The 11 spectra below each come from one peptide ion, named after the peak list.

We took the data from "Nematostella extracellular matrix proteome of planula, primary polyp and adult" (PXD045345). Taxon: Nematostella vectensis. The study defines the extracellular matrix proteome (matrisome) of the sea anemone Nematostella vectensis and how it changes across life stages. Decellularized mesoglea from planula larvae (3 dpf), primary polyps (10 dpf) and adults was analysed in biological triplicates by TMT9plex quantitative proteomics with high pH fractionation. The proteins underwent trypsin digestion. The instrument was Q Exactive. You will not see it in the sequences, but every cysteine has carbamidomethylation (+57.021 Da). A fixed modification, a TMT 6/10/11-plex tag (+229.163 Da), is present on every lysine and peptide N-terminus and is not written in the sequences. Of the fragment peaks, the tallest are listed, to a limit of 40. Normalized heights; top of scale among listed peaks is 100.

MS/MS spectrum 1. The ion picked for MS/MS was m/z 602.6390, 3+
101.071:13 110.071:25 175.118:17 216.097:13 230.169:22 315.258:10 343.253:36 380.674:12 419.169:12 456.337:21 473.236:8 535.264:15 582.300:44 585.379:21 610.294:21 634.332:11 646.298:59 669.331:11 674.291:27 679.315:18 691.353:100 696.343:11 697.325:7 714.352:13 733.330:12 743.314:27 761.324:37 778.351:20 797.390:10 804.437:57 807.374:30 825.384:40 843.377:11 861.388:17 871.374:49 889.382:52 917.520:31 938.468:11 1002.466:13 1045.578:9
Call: M[+15.9949]CHSQLIGVVCTR
ID confidence: high
Modifications: oxidation on M1 | Chemical formula: C71[13C]4H129N22[15N]O22S3 | Share of listed intensity explained: 73% | Bonds covered: 8 of 12 | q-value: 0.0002 | Protein's organism: Nematostella vectensis
Peak labels: 101.071 [immonium Q]; 110.071 [immonium H]; 175.118 [y1]; 216.097 [SQ internal]; 230.169 [whole tag]; 419.169 [y3-NH3]; 473.236 [b2-CH4SO]; 535.264 [y4]; 610.294 [b3-CH4SO]; 634.332 [y5]; 646.298 [a3]; 674.291 [b3]; 691.353 [y6]; 697.325 [b4-CH4SO]; 733.330 [a4]; 743.314 [b4-H2O]; 761.324 [b4]; 804.437 [y7]; 825.384 [b5-CH4SO]; 861.388 [a5]; 871.374 [b5-H2O]; 889.382 [b5]; 917.520 [y8]; 938.468 [b6-CH4SO]; 1002.466 [b6]; 1045.578 [y9]

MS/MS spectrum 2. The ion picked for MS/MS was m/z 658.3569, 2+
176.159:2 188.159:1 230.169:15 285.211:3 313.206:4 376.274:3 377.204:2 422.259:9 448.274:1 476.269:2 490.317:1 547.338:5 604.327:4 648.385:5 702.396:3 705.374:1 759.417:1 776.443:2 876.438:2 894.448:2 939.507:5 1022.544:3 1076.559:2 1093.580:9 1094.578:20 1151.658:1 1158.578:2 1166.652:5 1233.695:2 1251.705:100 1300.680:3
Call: M[+15.9949]YQTGNK
ID confidence: fairly high
Modifications: oxidation on M1 | Chemical formula: C51[13C]8H96N12[15N]2O17S | Share of listed intensity explained: 22% | Bonds covered: 6 of 6 | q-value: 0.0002 | Protein's organism: Nematostella vectensis
Peak labels: 230.169 [whole tag]; 376.274 [y1]; 377.204 [b1]; 476.269 [b2-CH4SO]; 490.317 [y2]; 547.338 [y3]; 604.327 [b3-CH4SO]; 648.385 [y4]; 705.374 [b4-CH4SO]; 759.417 [y5-NH3]; 776.443 [y5]; 876.438 [b6-CH4SO]; 939.507 [y6]

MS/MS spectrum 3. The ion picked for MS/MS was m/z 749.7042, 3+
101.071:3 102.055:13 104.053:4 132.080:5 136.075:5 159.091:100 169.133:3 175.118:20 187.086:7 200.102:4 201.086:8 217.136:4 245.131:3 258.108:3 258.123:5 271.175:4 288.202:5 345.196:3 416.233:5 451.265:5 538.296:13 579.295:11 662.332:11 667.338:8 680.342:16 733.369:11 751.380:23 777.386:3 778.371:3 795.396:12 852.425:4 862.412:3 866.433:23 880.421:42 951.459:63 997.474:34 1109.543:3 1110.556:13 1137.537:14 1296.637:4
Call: DAYTAEAWIMAQESYLR
ID confidence: high
Modifications: only the fixed ones | Chemical formula: C98[13C]4H152N23[15N]O31S | Share of listed intensity explained: 97% | Bonds covered: 16 of 16 | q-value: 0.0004 | Protein's organism: Nematostella vectensis
Peak labels: 101.071 [immonium Q]; 102.055 [immonium E]; 104.053 [immonium M]; 136.075 [immonium Y]; 159.091 [immonium W]; 175.118 [y1]; 200.102 [AQ internal]; 201.086 [AE internal]; 217.136 [IM-CO internal]; 245.131 [IM internal]; 258.108 [QE internal]; 258.123 [AW internal]; 271.175 [y2-NH3]; 288.202 [y2]; 345.196 [b1]; 416.233 [b2]; 451.265 [y3]; 538.296 [y4]; 579.295 [b3]; 662.332 [b4-H2O]; 667.338 [y5]; 680.342 [b4]; 733.369 [b5-H2O]; 751.380 [b5]; 777.386 [y6-H2O]; 778.371 [y6-NH3]; 795.396 [y6]; 852.425 [a6]; 862.412 [b6-H2O]; 866.433 [y7]; 880.421 [b6]; 951.459 [b7]; 997.474 [y8]; 1109.543 [a8]; 1110.556 [y9]; 1137.537 [b8]; 1296.637 [y10]

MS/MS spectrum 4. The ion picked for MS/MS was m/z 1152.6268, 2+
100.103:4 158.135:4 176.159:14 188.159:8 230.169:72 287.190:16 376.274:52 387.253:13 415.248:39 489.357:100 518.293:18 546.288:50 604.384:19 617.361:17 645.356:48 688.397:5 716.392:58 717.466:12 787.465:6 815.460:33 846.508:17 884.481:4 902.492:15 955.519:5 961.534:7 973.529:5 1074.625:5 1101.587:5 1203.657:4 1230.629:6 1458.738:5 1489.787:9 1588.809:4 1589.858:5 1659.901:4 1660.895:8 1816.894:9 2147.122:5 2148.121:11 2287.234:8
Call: GQMVAVSAQELDELDLK
ID confidence: high
Modifications: only the fixed ones | Chemical formula: C94[13C]8H172N22[15N]2O33S | Share of listed intensity explained: 89% | Bonds covered: 16 of 16 | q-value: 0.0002 | Protein's organism: Nematostella vectensis
Peak labels: 230.169 [whole tag]; 287.190 [b1]; 376.274 [y1]; 387.253 [a2]; 415.248 [b2]; 489.357 [y2]; 518.293 [a3]; 546.288 [b3]; 604.384 [y3]; 617.361 [a4]; 645.356 [b4]; 688.397 [a5]; 716.392 [b5]; 717.466 [y4]; 787.465 [a6]; 815.460 [b6]; 846.508 [y5]; 884.481 [b7-H2O]; 902.492 [b7]; 955.519 [b8-H2O]; 961.534 [y6]; 973.529 [b8]; 1074.625 [y7]; 1101.587 [b9]; 1203.657 [y8]; 1230.629 [b10]; 1458.738 [b12]; 1489.787 [y11]; 1659.901 [y13]

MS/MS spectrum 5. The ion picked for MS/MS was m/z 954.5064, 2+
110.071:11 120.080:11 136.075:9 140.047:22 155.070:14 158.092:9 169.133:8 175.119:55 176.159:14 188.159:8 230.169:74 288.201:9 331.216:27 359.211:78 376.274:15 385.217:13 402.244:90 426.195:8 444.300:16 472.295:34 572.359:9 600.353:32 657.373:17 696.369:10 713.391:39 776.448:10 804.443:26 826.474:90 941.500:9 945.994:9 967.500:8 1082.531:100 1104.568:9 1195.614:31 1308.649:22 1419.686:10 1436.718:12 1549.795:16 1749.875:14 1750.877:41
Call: EIQGFYDIPVDNLR
ID confidence: high
Modifications: only the fixed ones | Chemical formula: C84[13C]4H135N20[15N]O26 | Share of listed intensity explained: 86% | Bonds covered: 11 of 13 | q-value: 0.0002 | Protein's organism: Nematostella vectensis
Peak labels: 120.080 [immonium F]; 136.075 [immonium Y]; 158.092 [y1-NH3]; 175.119 [y1]; 230.169 [whole tag]; 288.201 [y2]; 331.216 [a1]; 359.211 [b1]; 385.217 [y3-NH3]; 402.244 [y3]; 426.195 [PVDN internal]; 444.300 [a2]; 472.295 [b2]; 572.359 [a3]; 600.353 [b3]; 657.373 [b4]; 696.369 [y6-NH3]; 713.391 [y6]; 776.448 [a5]; 804.443 [b5]; 826.474 [y7]; 941.500 [y8]; 945.994 [precursor-NH3++]; 967.500 [b6]; 1082.531 [b7]; 1104.568 [y9]; 1195.614 [b8]; 1308.649 [y11]; 1419.686 [y12-NH3]; 1436.718 [y12]; 1549.795 [y13]

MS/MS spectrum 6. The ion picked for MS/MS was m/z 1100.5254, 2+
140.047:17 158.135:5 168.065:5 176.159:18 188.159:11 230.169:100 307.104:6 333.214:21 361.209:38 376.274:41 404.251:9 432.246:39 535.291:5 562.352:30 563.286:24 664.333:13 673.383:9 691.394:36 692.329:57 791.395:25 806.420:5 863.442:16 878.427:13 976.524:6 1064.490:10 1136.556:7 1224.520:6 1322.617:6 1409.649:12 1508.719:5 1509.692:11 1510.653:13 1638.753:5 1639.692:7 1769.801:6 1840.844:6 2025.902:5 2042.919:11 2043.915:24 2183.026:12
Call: MAMEVSGECLGDEWK
ID confidence: high
Modifications: only the fixed ones | Chemical formula: C88[13C]8H152N20[15N]2O30S3 | Share of listed intensity explained: 77% | Bonds covered: 13 of 14 | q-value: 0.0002 | Protein's organism: Nematostella vectensis
Peak labels: 230.169 [whole tag]; 333.214 [a1]; 361.209 [b1]; 376.274 [y1]; 404.251 [a2]; 432.246 [b2]; 535.291 [a3]; 562.352 [y2]; 563.286 [b3]; 664.333 [a4]; 673.383 [y3-H2O]; 691.394 [y3]; 692.329 [b4]; 791.395 [b5]; 806.420 [y4]; 863.442 [y5]; 878.427 [b6]; 976.524 [y6]; 1064.490 [b8]; 1136.556 [y7]; 1224.520 [b9]; 1322.617 [y9]; 1409.649 [y10]; 1508.719 [y11]

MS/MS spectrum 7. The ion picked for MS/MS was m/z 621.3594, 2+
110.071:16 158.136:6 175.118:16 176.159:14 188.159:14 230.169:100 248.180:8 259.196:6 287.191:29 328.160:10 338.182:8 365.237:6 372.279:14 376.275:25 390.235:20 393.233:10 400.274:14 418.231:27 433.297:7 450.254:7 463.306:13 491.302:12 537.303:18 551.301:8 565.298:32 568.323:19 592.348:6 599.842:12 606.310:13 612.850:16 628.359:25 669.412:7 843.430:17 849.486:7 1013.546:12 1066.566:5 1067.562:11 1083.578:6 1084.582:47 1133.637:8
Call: YSAIDSK
ID confidence: fairly high
Modifications: only the fixed ones | Chemical formula: C50[13C]8H94N10[15N]2O17 | Share of listed intensity explained: 29% | Bonds covered: 4 of 6 | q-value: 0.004 | Protein's organism: Nematostella vectensis
Peak labels: 230.169 [whole tag]; 365.237 [a1]; 376.275 [y1]; 393.233 [b1]; 463.306 [y2]; 551.301 [b3]; 612.850 [precursor-NH3++]; 849.486 [y6]

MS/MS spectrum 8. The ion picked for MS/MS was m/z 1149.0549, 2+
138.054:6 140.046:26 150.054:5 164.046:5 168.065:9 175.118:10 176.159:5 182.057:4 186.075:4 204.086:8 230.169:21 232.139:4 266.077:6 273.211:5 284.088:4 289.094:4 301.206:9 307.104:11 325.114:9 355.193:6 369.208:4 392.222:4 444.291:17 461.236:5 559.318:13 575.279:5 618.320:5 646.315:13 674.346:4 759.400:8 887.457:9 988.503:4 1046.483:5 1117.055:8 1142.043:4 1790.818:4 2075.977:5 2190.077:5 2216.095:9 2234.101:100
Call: ACGGAIQTSVNSM[+15.9949]TDDVLGR
ID confidence: high
Modifications: oxidation on M13 | Chemical formula: C89[13C]4H158N27[15N]O35S2 | Share of listed intensity explained: 36% | Bonds covered: 12 of 19 | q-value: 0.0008 | Protein's organism: Nematostella vectensis
Peak labels: 175.118 [y1]; 230.169 [whole tag]; 232.139 [y2]; 273.211 [a1]; 301.206 [b1]; 444.291 [y4]; 461.236 [b2]; 559.318 [y5]; 575.279 [b4]; 618.320 [a5]; 646.315 [b5]; 674.346 [y6]; 759.400 [b6]; 887.457 [b7]; 988.503 [b8]; 1117.055 [precursor-CH4SO++]

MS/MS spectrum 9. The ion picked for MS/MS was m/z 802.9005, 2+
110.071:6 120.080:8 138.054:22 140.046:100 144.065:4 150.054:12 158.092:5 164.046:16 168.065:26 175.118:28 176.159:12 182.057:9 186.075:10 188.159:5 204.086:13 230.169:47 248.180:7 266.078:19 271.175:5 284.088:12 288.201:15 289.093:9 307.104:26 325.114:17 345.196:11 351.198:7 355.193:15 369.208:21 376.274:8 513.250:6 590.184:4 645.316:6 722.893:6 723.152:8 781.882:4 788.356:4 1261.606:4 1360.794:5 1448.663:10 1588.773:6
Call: DAEENLGETEIR
ID confidence: fairly high
Modifications: only the fixed ones | Chemical formula: C63[13C]4H110N17[15N]O27 | Share of listed intensity explained: 21% | Bonds covered: 4 of 11 | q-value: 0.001 | Protein's organism: Nematostella vectensis
Peak labels: 158.092 [y1-NH3]; 175.118 [y1]; 230.169 [whole tag]; 271.175 [y2-NH3]; 288.201 [y2]; 345.196 [b1]; 788.356 [b5]

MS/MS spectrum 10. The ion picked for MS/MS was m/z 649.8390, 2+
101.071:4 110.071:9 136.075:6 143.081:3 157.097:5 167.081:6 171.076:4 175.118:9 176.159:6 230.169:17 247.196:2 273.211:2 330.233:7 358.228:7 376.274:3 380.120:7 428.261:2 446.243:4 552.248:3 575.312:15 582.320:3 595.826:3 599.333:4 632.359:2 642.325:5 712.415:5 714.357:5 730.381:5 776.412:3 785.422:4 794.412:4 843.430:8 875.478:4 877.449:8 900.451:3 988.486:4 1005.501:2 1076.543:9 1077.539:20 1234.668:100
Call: QM[+15.9949]GTLYQGR
ID confidence: fairly high
Modifications: oxidation on M2 | Chemical formula: C52[13C]4H92N15[15N]O17S | Share of listed intensity explained: 24% | Bonds covered: 4 of 8 | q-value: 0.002 | Protein's organism: Nematostella vectensis
Peak labels: 101.071 [immonium Q]; 136.075 [immonium Y]; 175.118 [y1]; 230.169 [whole tag]; 330.233 [a1]; 358.228 [b1]; 599.333 [b4-CH4SO]; 712.415 [b5-CH4SO]; 776.412 [b5]; 794.412 [y7]; 875.478 [b6-CH4SO]; 877.449 [y8-CH4SO]

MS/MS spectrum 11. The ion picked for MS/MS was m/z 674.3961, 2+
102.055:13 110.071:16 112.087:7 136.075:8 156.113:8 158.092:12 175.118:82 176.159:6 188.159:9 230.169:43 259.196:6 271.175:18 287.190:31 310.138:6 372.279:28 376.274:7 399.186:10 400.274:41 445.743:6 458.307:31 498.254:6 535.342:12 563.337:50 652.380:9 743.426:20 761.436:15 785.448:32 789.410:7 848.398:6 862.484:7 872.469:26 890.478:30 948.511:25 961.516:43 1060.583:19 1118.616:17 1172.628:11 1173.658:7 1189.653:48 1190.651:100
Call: GIYPTEAVLR
ID confidence: high
Modifications: only the fixed ones | Chemical formula: C59[13C]4H103N14[15N]O17 | Share of listed intensity explained: 71% | Bonds covered: 8 of 9 | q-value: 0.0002 | Protein's organism: Nematostella vectensis
Peak labels: 102.055 [immonium E]; 112.087 [immonium R-NH3]; 136.075 [immonium Y]; 158.092 [y1-NH3]; 175.118 [y1]; 230.169 [whole tag]; 259.196 [a1]; 271.175 [y2-NH3]; 287.190 [b1]; 372.279 [a2]; 399.186 [PTEA internal]; 400.274 [b2]; 458.307 [y4]; 498.254 [PTEAV internal]; 535.342 [a3]; 563.337 [b3]; 743.426 [b5-H2O]; 761.436 [b5]; 785.448 [y7]; 862.484 [a6]; 872.469 [b6-H2O]; 890.478 [b6]; 948.511 [y8]; 961.516 [b7]; 1060.583 [b8]; 1173.658 [b9]